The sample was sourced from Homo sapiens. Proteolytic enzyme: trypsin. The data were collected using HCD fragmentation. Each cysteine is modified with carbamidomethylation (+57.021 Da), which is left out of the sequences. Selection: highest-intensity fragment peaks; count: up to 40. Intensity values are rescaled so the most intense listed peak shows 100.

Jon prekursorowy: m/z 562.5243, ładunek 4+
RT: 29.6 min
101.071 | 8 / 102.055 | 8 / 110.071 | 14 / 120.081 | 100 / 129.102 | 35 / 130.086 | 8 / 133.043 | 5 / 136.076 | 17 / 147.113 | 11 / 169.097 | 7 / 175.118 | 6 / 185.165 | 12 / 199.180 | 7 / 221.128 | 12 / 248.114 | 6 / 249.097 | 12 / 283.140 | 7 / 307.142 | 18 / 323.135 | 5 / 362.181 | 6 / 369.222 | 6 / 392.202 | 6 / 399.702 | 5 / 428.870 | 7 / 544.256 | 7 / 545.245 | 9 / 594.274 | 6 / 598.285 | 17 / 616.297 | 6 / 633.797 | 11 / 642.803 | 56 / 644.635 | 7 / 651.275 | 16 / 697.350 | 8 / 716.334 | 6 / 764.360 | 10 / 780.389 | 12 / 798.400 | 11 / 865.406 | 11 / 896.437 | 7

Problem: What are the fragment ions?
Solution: 147.11 y1; 307.14 y2; 651.28 y5; 764.36 y6; 865.41 y7; 594.27 y10^2; 642.80 y11^2; 428.87 y11^3; 716.33 y12^2; 616.30 b5; 129.10 y1-H2O; 130.09 y1-NH3; 633.80 y11-H2O^2; 598.29 b5-H2O; 697.35 b6-H2O; 798.40 b7-H2O; 399.70 b7-H2O^2; 102.06 a1; 169.10 int PA; 283.14 int PAN; 101.07 imm. Q; 110.07 imm. H; 120.08 imm. F; 133.04 imm. C(cam)

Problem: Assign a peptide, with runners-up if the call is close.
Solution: ETQKEVTFPANHTISQECK (very strong)